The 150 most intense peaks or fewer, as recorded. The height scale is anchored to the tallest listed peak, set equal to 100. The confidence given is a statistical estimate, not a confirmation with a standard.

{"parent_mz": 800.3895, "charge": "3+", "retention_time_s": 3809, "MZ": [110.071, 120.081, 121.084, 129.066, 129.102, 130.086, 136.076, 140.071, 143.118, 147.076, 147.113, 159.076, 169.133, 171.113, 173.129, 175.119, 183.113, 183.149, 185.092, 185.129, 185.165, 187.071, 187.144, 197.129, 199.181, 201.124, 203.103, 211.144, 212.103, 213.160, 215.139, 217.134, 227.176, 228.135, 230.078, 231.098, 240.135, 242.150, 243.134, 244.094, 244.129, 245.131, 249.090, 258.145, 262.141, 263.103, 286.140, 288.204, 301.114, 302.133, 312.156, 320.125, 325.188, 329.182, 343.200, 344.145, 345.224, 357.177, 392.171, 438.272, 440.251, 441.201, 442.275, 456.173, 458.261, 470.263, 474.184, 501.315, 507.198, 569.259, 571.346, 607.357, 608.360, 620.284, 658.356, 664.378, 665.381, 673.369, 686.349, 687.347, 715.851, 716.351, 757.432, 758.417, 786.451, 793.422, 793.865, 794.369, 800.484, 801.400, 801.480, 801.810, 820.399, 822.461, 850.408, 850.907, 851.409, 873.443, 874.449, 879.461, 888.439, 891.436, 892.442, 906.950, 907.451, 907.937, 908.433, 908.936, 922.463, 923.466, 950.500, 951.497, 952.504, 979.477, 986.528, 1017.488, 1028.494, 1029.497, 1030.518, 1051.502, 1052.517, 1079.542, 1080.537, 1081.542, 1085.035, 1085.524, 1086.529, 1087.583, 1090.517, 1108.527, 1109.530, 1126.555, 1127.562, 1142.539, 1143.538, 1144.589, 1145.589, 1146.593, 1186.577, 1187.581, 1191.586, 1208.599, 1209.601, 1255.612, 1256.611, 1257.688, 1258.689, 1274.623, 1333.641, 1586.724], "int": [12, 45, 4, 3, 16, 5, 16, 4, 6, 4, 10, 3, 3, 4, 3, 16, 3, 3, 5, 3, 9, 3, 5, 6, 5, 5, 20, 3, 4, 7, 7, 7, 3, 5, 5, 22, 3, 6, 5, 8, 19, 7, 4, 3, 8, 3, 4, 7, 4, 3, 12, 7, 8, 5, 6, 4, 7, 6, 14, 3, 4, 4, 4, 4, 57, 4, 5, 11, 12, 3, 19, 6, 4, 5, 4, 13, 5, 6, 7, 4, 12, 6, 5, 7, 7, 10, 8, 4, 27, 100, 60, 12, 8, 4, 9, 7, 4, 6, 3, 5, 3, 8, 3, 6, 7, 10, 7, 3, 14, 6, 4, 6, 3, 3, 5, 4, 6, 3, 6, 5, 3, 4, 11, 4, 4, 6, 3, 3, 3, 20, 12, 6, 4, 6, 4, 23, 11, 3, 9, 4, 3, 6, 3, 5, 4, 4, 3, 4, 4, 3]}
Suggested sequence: KPGTFAAIEDNFGEEEYGVGLR, probability 99%
PTMs: none; Theoretical neutral mass: 2398.1441 Da; Cleavages seen: 12 of 21
Ion assignments:
* 120.08 = Imm-F
* 121.08 = Imm-F M+1
* 136.08 = Imm-Y
* 175.12 = y1
* 288.20 = y2
* 345.22 = y3
* 501.32 = y5
* 664.38 = y6
* 665.38 = y6 M+1
* 673.37 = b7
* 786.45 = b8
* 793.42 = y7
* 922.46 = y8
* 923.47 = y8 M+1
* 1030.52 = b10
* 1051.50 = y9
* 1090.52 = y10-H2O
* 1108.53 = y10
* 1109.53 = y10 M+1
* 1126.56 = b11-H2O
* 1127.56 = b11-H2O M+1

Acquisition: Proteolysis was carried out with trypsin. MS instrument: Orbitrap Exploris 480 | fragmentation: HCD.